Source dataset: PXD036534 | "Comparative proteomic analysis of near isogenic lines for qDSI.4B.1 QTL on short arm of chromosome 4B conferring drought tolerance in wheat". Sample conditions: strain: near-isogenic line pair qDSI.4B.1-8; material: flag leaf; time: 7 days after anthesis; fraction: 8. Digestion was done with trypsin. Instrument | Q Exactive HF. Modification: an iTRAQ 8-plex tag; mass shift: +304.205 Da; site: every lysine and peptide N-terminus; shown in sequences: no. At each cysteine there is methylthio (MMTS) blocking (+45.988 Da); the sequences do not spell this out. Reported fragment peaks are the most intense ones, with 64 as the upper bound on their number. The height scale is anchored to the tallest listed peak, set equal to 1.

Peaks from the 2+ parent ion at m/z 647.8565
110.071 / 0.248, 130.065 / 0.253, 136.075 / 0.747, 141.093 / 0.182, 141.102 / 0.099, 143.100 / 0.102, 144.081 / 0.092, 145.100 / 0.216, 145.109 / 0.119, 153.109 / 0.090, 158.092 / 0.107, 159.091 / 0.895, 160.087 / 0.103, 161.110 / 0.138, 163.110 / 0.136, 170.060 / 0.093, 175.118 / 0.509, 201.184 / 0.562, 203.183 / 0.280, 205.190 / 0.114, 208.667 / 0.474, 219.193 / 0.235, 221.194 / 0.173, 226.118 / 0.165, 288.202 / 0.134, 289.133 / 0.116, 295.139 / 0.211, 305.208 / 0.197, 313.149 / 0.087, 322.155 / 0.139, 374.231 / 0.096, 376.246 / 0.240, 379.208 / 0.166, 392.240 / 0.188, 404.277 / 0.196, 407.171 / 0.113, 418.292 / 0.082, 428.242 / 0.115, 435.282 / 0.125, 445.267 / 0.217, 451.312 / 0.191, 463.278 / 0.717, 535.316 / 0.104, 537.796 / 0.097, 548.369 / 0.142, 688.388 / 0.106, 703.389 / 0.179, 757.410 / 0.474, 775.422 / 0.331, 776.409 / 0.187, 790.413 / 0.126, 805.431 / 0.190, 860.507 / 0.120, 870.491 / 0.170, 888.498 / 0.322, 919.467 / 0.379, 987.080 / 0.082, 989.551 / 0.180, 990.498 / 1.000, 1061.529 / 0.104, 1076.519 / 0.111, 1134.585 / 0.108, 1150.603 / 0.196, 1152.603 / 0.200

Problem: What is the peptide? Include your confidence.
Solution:
#1 ASEAAALAMR, probability 0.99

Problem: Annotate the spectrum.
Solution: y1 175.118, y7 703.389, y9 919.467, b1 376.246, b2 463.278, b6 805.431, b8 989.551, y1-NH3 158.092, y2-NH3 289.133, b2-H2O 445.267, a2 435.282, cleaved tag 305.208